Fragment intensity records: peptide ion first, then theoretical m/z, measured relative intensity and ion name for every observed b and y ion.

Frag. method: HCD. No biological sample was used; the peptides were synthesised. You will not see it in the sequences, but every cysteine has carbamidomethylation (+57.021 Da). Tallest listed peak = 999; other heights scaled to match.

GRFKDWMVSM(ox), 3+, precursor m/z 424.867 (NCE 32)
166.053[999] = y1
214.130[244] = b2
253.085[336] = y2
302.664[340] = b5++
361.198[123] = b3
395.703[170] = b6++
461.224[224] = b7++
489.293[257] = b4
510.758[101] = b8++
554.274[48] = b9++
604.320[357] = b5
790.399[174] = b6
921.440[209] = b7

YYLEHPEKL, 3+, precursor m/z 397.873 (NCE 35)
132.102[200] = y1
243.650[82] = y4++
260.197[620] = y2
312.179[182] = y5++
327.134[92] = b2
376.701[76] = y6++
389.239[135] = y3
433.243[116] = y7++
486.292[999] = y4
514.774[27] = y8++
623.351[153] = y5
752.394[224] = y6
865.478[98] = y7

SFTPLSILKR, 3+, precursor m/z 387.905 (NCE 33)
175.119[353] = y1
208.653[27] = y3++
235.108[259] = b2
265.195[20] = y4++
303.214[168] = y2
308.711[73] = y5++
336.155[28] = b3
365.253[112] = y6++
413.779[575] = y7++
416.298[328] = y3
464.303[107] = y8++
494.297[13] = b9++
529.382[189] = y4
616.414[999] = y5
729.498[475] = y6
826.551[100] = y7

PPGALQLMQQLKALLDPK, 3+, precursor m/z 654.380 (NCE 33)
147.113[122] = y1
244.166[999] = y2
323.171[28] = b4
359.193[9] = y3
436.255[41] = b5
472.277[8] = y4
564.314[64] = b6
656.398[34] = y6
677.398[109] = b7
688.890[158] = b13++
699.413[6] = y12++
745.432[77] = b14++
763.442[9] = y13++
784.493[42] = y7
808.439[109] = b8
859.487[269] = b16++
897.577[25] = y8
932.540[37] = y17++
936.497[79] = b9
1025.635[9] = y9
1064.556[109] = b10
1177.640[130] = b11
1284.734[11] = y11

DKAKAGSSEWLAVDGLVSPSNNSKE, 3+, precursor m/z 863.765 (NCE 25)
148.060[17] = y1
388.183[14] = y7++
477.230[14] = y4
530.757[17] = b10++
587.299[41] = b11++
622.817[50] = b12++
672.351[41] = b13++
729.865[44] = b14++
758.376[50] = b15++
765.394[19] = y15++
775.358[77] = y7
814.918[60] = b16++
858.434[40] = y16++
862.390[116] = y8
864.452[999] = b17++
907.968[38] = b18++
961.458[61] = y9
1131.564[28] = y11
1173.582[17] = y23++
1173.590[17] = b11
1246.591[19] = y12

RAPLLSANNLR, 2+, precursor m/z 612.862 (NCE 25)
175.119[999] = y1
228.146[560] = b2
288.203[118] = y2
412.243[81] = b8++
438.282[181] = b4
469.264[150] = b9++
499.293[267] = y9++
525.806[187] = b10++
534.812[84] = y10++
551.366[327] = b5
587.326[149] = y5
638.398[163] = b6
674.358[178] = y6
709.436[94] = b7
787.442[194] = y7
823.478[140] = b8
937.521[333] = b9
997.579[744] = y9
1050.605[587] = b10
1068.616[841] = y10

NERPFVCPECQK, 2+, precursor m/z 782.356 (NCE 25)
147.113[194] = y1
275.171[141] = y2
400.194[533] = b3
435.202[528] = y3
660.813[291] = y10++
661.297[857] = y5
709.303[128] = b11++
743.383[718] = b6
821.328[492] = y6
903.414[999] = b7
1129.510[468] = b9
1164.518[500] = y9
1289.540[288] = b10
1417.599[157] = b11

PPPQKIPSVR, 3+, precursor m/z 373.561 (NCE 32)
175.119[168] = y1
195.113[78] = b2
229.640[155] = y4++
274.187[32] = y2
274.663[11] = b5++
292.166[3] = b3
331.205[21] = b6++
350.229[2] = y6++
361.219[157] = y3
414.259[6] = y7++
420.224[102] = b4
458.272[999] = y4
462.785[63] = y8++
511.311[59] = y9++
548.319[120] = b5
571.356[72] = y5
661.403[3] = b6
699.451[76] = y6
827.510[25] = y7
924.562[19] = y8

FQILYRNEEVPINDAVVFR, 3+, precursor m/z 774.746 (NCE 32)
175.119[98] = y1
276.134[599] = b2
322.187[44] = y2
389.218[125] = b3
421.256[75] = y3
515.788[377] = y9++
520.324[100] = y4
591.361[329] = y5
597.301[77] = b9++
695.362[26] = b11++
706.388[129] = y6
820.431[642] = y7
829.436[42] = y14++
910.968[115] = y15++
933.515[219] = y8
935.510[54] = b7
967.510[242] = y16++
1024.052[448] = y17++
1030.568[999] = y9
1064.552[63] = b8
1129.636[67] = y10
1193.595[571] = b9
1292.663[361] = b10

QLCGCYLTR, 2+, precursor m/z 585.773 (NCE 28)
175.119[128] = y1
242.150[146] = b2
276.167[246] = y2
356.676[21] = y5++
389.251[217] = y3
402.181[53] = b3
459.202[98] = b4
465.202[442] = y7++
521.744[34] = y8++
552.314[338] = y4
712.345[213] = y5
769.366[914] = y6
929.397[999] = y7
1042.481[72] = y8

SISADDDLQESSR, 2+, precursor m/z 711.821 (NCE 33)
175.119[85] = y1
201.123[434] = b2
262.151[61] = y2
288.155[127] = b3
349.183[189] = y3
478.226[228] = y4
589.246[59] = b6
606.284[283] = y5
611.763[12] = y11++
719.368[304] = y6
834.395[249] = y7
949.422[281] = y8
1064.449[439] = y9
1135.486[264] = y10
1222.518[999] = y11

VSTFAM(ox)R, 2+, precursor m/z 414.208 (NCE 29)
175.119[186] = y1
187.108[495] = b2
270.634[239] = y4++
288.155[14] = b3
321.157[52] = y5++
322.154[111] = y2
393.191[875] = y3
540.260[842] = y4
641.308[877] = y5
728.340[999] = y6

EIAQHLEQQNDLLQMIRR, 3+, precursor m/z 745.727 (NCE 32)
175.119[231] = y1
243.134[235] = b2
314.171[60] = b3
352.205[11] = y5++
442.230[45] = b4
465.289[354] = y7++
522.803[14] = y8++
579.289[158] = b5
579.824[46] = y9++
643.854[84] = y10++
653.805[21] = b11++
692.373[86] = b6
703.403[102] = y5
707.883[258] = y11++
710.347[16] = b12++
772.404[695] = y12++
816.487[15] = y6
821.415[57] = b7
828.946[999] = y13++
897.476[999] = y14++
929.571[74] = y7
949.474[19] = b8
961.505[166] = y15++
997.023[453] = y16++
1031.031[18] = b17++
1306.602[46] = b11

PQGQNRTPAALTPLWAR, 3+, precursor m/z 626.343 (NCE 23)
175.119[32] = y1
226.119[334] = b2
246.156[17] = y2
283.140[33] = b3
321.690[284] = y5++
341.175[33] = b6++
372.214[115] = y6++
391.699[124] = b7++
411.199[27] = b4
432.235[50] = y3
440.225[28] = b8++
475.744[199] = b9++
511.262[407] = b10++
545.319[49] = y4
548.319[65] = y10++
567.804[577] = b11++
598.843[15] = y11++
618.328[848] = b12++
642.372[999] = y5
666.855[14] = b13++
676.893[29] = y12++
681.343[19] = b6
723.397[42] = b14++
733.915[62] = y13++
743.420[315] = y6
782.390[88] = b7
797.944[45] = y14++
816.436[25] = b15++
826.455[899] = y15++
856.504[123] = y7
890.484[245] = y16++
927.541[93] = y8
950.480[18] = b9
998.578[27] = y9
1021.517[62] = b10
1095.631[59] = y10
1134.601[38] = b11
1235.649[59] = b12